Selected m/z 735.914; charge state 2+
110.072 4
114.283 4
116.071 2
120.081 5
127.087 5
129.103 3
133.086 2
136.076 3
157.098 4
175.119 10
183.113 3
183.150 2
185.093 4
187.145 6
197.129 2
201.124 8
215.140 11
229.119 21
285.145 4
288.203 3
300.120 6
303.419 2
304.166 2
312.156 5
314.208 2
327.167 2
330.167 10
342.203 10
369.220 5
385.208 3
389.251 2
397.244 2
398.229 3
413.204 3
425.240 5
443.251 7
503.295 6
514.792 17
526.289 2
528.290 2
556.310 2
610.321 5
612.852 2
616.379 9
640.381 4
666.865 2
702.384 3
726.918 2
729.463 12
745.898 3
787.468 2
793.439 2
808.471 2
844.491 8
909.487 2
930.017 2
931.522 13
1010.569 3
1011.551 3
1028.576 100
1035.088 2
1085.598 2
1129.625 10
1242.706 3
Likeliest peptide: LDLTPSDIINTIR
Match probability: 99%
Theoretical neutral mass: 1469.8090 Da
Matched intensity: 78%
Bonds covered: 11 of 12
Protein match: Multidrug efflux system protein (acrB, A0A0S4KMK0)
Protein positions: 198-210
Precursor neutral mass: 1469.813 Da
Order taken from the database: L1-D2
Interpreted peaks:
157.098  int. PS-28
175.119  y1
185.093  int. PS
187.145  int. LT-28
197.129  int. LT-18
201.124  a2
215.140  int. LT
229.119  b2
288.203  y2
300.120  int. PSD
312.156  int. DLT-18
314.208  a3
330.167  int. DLT
342.203  b3
389.251  y3
413.204  int. PSDI
425.240  b4-18
443.251  b4
503.295  y4
514.792  y9^2
526.289  int. PSDII
556.310  y10-18^2
612.852  y11-18^2
616.379  y5
729.463  y6
844.491  y7
931.522  y8
1010.569  y9-18
1011.551  y9-17
1028.576  y9
1129.625  y10
1242.706  y11

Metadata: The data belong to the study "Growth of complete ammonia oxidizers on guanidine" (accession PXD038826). The sample material stems from Candidatus Nitrospira inopinata. Digest: trypsin. Setup: Q Exactive HF, HCD.